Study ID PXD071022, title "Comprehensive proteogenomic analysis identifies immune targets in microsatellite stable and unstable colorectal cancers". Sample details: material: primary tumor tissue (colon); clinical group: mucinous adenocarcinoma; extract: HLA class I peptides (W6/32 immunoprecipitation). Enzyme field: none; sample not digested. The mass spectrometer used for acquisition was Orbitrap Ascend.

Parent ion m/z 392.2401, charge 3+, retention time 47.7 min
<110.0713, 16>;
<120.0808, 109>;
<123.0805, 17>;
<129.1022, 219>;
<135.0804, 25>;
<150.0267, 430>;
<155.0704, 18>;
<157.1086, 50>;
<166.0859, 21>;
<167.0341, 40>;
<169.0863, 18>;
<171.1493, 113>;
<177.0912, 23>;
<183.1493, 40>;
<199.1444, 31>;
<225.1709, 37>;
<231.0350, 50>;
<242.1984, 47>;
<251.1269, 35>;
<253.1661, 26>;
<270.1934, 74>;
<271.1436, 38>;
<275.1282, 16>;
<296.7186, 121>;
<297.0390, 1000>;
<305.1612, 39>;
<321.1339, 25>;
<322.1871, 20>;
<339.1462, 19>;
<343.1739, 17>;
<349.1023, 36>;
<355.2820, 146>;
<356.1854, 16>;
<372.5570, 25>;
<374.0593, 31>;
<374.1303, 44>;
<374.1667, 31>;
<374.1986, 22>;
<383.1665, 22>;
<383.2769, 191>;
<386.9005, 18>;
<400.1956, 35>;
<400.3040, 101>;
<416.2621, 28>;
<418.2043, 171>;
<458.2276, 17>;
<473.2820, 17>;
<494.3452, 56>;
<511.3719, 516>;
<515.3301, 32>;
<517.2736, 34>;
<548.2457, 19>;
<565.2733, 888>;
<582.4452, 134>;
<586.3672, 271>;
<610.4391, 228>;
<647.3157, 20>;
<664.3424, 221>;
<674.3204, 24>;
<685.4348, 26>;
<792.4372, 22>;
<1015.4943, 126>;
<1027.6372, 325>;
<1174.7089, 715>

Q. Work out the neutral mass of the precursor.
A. The m/z less the proton mass (1.00728), all multiplied by 3, is 1173.698 Da.

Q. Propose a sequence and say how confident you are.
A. RIIKVGGERF
Conf.: 99%

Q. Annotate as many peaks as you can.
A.
m/z 120.0808: immonium F
m/z 166.0859: y1
m/z 242.1984: a2
m/z 253.1661: b2-NH3
m/z 270.1934: b2
m/z 296.7186: b5-H2O²⁺
m/z 305.1612: y2-NH3
m/z 322.1871: y2
m/z 343.1739: int. GER
m/z 355.2820: a3
m/z 383.2769: b3
m/z 400.1956: int. GGER
m/z 494.3452: b4-NH3
m/z 511.3719: b4
m/z 548.2457: y5-NH3
m/z 565.2733: y5
m/z 582.4452: a5
m/z 610.4391: b5
m/z 647.3157: y6-NH3
m/z 664.3424: y6
m/z 792.4372: y7
m/z 1174.7089: precursor

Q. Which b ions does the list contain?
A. b2, b3, b4 and b5.

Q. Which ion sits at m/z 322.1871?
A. The ion y2 accounts for m/z 322.1871: the last 2 residues (RF), charge 1+.